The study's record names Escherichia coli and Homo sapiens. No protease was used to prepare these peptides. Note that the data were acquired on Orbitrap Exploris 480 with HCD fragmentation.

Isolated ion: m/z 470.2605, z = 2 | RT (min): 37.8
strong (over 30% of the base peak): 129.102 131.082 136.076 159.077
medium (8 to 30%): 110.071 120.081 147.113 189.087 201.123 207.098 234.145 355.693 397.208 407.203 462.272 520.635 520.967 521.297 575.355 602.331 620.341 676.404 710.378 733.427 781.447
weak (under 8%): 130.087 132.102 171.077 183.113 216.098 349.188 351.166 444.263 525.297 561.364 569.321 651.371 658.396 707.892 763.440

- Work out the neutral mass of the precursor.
  938.506 Da, from (m/z − 1.00728) × 2.

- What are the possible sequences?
  SAGYKILTS
P(correct): 99%
Alternatives: -

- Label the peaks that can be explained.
  a2 (131.082), Imm-Y (136.076), b2 (159.077), y2-H2O (189.087), y2 (207.098), b3 (216.098), internal GYK (349.188), internal GYKI (462.272), y5 (561.364), b6-H2O (602.331), b6 (620.341), b7 (733.427), y7-H2O (763.440), y7 (781.447)